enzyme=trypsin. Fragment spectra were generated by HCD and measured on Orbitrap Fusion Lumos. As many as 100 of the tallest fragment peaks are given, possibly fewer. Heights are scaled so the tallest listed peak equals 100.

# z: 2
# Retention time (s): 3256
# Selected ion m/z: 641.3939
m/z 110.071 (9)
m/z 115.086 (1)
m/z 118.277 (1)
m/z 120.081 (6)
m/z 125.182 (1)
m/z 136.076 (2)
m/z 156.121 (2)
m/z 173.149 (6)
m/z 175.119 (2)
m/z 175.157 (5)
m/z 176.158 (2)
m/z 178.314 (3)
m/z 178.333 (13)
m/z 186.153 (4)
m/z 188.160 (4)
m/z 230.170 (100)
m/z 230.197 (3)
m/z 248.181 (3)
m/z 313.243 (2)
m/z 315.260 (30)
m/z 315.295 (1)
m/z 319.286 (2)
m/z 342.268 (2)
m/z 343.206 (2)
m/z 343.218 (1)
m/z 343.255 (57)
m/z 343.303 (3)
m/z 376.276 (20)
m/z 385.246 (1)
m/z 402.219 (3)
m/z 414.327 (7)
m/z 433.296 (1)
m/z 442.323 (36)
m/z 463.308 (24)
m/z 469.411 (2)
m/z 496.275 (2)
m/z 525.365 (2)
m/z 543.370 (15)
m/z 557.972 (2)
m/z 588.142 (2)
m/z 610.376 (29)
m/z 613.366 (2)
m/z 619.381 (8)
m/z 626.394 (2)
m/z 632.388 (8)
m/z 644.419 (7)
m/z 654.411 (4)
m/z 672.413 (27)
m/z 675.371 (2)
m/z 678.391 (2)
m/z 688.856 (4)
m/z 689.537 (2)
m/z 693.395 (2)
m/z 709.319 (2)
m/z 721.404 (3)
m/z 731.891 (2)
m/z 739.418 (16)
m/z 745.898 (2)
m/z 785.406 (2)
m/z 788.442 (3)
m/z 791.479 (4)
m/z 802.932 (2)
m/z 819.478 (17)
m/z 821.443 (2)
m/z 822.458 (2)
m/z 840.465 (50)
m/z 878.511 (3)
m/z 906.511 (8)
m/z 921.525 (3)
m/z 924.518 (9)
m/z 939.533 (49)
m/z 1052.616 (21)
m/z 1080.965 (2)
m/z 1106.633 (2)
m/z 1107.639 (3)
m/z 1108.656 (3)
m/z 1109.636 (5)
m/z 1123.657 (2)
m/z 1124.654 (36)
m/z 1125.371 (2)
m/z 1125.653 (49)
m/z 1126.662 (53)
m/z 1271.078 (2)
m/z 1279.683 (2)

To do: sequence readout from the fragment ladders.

Neutral mass 1280.773 Da (precursor m/z 641.3939, 2+).

We read the y series from the C-terminus, starting from water plus a proton (19.018):
y1 376.276: +357.258 = K(+229.16)
y2 463.308: +87.032 = S
y3 610.376: +147.068 = F
y4 739.418: +129.042 = E
y5 840.465: +101.047 = T
y6 939.533: +99.068 = V
What remains between the final y ion and the whole peptide (MH+)? 342.25 = L/I with the terminal +229.16

Series: b; read from: N-terminus; start: a proton (1.007):
b1 343.255: +342.248 = L/I with the terminal +229.16
b2 442.323: +99.068 = V
b3 543.370: +101.047 = T
b4 672.413: +129.043 = E
b5 819.478: +147.065 = F
b6 906.511: +87.033 = S
Whole peptide (MH+, less water) minus the last b ion: 357.26 = K(+229.16)

Calculated mass 1280.775 Da; matched peptide (tmt)-LVTEFSK(tmt). The mass differences alone cannot distinguish L from I.

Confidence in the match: confident, 99%
Peak annotations: 230.17 cleaved tag | 343.26 b1+ | 840.47 y5+ | 939.53 y6+ | 442.32 b2+ | 315.26 a1+ | 610.38 y3+ | 672.41 b4+ | 463.31 y2+ | 376.28 y1+ | 819.48 b5+ | 739.42 y4+ | 543.37 b3+ | 906.51 b6+ | 632.39 p-H2O++ | 414.33 a2+ | 644.42 a4+ | 120.08 imm(F) | 721.40 y4-H2O+ | 921.53 y6-H2O+ | 822.46 y5-H2O+ | 525.37 b3-H2O+